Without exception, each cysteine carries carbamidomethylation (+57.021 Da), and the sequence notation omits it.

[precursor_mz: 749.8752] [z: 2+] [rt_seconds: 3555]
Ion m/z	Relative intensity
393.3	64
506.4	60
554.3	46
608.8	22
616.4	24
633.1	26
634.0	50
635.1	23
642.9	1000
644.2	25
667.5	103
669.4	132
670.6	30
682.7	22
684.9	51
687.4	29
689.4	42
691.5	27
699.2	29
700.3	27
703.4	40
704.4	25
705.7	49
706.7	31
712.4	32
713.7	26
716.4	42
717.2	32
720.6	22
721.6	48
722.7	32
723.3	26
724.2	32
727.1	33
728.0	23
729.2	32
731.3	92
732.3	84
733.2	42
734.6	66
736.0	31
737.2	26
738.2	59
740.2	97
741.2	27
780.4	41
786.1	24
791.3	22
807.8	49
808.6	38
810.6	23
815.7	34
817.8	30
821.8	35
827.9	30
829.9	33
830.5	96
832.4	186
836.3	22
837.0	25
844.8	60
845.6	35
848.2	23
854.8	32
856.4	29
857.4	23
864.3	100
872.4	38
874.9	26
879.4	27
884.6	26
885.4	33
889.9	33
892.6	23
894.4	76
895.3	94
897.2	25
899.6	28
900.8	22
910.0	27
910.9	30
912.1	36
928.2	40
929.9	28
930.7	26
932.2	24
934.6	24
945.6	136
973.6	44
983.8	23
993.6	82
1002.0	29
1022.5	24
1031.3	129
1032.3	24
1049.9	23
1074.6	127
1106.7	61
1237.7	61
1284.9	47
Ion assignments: 642.9 = y10 2+ | 832.4 = y6 | 945.6 = y7 | 669.4 = y5 | 1074.6 = y8 | 667.5 = b6 | 830.5 = b7 | 993.6 = b8 | 393.3 = y3 | 1106.7 = b9 | 1237.7 = b10 | 506.4 = y4 | 554.3 = b5 | 670.6 = y5 13C
Best match: VDPIQ(deam)LYYLMSR
Confidence in the match: confident
Modifications: deamidation on Q5; Elemental formula: C69H107N15O20S; Theoretical neutral mass: 1497.7538 Da; Precursor error: -11.9 ppm; Explained intensity: 41%; Bond coverage: 8 of 11; Taxon: Bacillus subtilis; Stretches of unproven order: V1-D2, P3-I4, S11-R12

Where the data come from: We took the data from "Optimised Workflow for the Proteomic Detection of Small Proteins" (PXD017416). Sample organism: Bacillus subtilis subsp. subtilis str. 168. The sample: strain: 168 trp+; material: cells (intracellular proteins); extract: Arg-C digest; method: LTQ Orbitrap Elite, CID. The fragmentation method was CID. Fragment m/z values are accurate only to about 0.5.